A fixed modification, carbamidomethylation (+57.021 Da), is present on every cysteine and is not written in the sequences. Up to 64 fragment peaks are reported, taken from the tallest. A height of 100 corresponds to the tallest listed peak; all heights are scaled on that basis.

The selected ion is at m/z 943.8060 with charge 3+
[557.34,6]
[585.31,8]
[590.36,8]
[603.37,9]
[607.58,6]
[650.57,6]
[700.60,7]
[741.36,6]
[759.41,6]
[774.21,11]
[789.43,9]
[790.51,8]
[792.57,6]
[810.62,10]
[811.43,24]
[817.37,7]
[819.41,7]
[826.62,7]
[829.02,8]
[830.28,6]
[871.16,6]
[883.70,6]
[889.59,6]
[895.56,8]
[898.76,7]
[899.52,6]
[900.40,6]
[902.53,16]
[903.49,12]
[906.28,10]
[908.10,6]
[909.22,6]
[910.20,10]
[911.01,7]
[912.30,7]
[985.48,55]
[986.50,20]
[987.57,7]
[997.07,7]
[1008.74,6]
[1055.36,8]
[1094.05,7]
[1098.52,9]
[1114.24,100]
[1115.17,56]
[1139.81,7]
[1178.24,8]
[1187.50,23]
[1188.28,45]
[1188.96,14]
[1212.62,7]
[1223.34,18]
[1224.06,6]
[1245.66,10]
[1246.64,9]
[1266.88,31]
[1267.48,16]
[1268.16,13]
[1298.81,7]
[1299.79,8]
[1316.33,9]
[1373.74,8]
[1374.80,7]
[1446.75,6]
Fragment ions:
590.36 y5
817.37 y7
1055.36 y9
908.10 y17++
1114.24 y20++
1187.50 y21++
1223.34 y22++
1266.88 y23++
1316.33 y24++
910.20 y25+++
603.37 b6
585.31 b6-H2O
811.43 b8-H2O
First choice: TPVSAFPEWAQVAFSGVTHLNPMQSK (90%)
Modifications: none
Chemical formula: C129H193N33O37S
Monoisotopic mass: 2828.3956 Da
Precursor mass error: +0.2 ppm
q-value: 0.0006

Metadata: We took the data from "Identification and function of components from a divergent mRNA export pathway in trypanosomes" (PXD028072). Sample source (organism): Trypanosoma cruzi Dm28c. Affinity-purified proteins were run into 4–12% NuPAGE gel, silver-stained, excised and digested in-gel with trypsin; peptides were analysed by nano LC-MS/MS on C18 with an Orbitrap (data-dependent CID). Sample conditions: strain: Dm28c; treatment: pull-down bait TcSub2. Enzyme used for proteolysis: trypsin. The instrument used was LTQ Orbitrap XL ETD. Fragments were measured at unit resolution, so match them within 0.5 m/z.